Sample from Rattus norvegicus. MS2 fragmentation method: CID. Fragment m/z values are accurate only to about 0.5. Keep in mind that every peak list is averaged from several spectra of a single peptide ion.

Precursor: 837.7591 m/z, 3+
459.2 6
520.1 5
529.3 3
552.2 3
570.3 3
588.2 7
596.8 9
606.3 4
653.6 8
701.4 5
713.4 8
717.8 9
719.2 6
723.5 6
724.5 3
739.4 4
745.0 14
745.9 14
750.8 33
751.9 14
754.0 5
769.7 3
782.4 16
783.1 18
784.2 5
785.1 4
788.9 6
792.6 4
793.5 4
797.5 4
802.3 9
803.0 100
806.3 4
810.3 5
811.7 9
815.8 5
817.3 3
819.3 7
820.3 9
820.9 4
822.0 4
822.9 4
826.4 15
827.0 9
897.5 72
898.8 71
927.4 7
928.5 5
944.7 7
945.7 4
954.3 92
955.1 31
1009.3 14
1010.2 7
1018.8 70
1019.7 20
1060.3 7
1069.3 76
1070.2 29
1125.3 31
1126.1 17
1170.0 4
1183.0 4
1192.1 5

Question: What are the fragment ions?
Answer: 459.2 b4-NH3 | 529.3 y4 | 596.8 y10^2 | 653.6 y11^2 | 701.4 b6-NH3 | 713.4 y18^3 | 717.8 y12^2 | 723.5 y6 | 724.5 y6 iso1 | 750.8 y19^3 | 782.4 y13^2 | 802.3 b7-NH3 | 819.3 b7 | 897.5 y15^2 | 927.4 y8 | 928.5 y8 iso1 | 954.3 y16^2 | 1018.8 y17^2 | 1069.3 y18^2 | 1125.3 y19^2

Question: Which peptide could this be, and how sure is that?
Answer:
  FNLTEITEEEIHQGFGHLLQR: 99%

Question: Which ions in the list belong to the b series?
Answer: b7.

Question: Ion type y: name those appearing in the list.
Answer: y4, y6, y8, y10, y11, y12, y13, y15, y16, y17, y18 and y19.

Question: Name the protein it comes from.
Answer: Serine protease inhibitor A3K (Serpina3k, P05545), residues 101 to 121 (other genes whose proteins hold it: 1).